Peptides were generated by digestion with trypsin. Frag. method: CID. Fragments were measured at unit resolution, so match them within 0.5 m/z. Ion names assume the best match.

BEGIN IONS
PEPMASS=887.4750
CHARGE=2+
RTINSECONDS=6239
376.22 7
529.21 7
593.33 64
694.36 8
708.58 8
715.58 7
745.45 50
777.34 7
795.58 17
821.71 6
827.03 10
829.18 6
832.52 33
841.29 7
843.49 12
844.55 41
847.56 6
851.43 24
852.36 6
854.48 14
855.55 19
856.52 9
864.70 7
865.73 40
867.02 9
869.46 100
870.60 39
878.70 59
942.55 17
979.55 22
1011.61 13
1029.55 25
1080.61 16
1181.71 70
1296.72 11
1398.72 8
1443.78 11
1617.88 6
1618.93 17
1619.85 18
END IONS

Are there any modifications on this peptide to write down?
Yes. To be listed: a TMT 6/10/11-plex tag on the N-terminus and a TMT 6/10/11-plex tag on K12.

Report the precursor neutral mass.
Using (m/z − 1.00728) × 2, the mass is 1772.935 Da.

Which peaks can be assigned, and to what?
{"y1": 376.22, "y5": 745.45, "y6": 832.52, "y7": 979.55, "y8": 1080.61, "y9": 1181.71, "y10": 1296.72, "y11": 1443.78, "b3": 593.33, "b4": 694.36, "b5": 795.58, "b6": 942.55, "b7": 1029.55, "b11": 1398.72, "b5-H2O": 777.34, "b7-H2O": 1011.61, "prec-H2O++": 878.70}

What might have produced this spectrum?
1) [+229.1629]-TFDTTFSPNTGK[+229.1629]	near certain, 99%

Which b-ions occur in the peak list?
b3, b4, b5, b6, b7 and b11.

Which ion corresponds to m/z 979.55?
What appears at m/z 979.55 is y7, namely the last 7 residues (FSPNTGK), charge 1+.

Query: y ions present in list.
y1, y5, y6, y7, y8, y9, y10 and y11.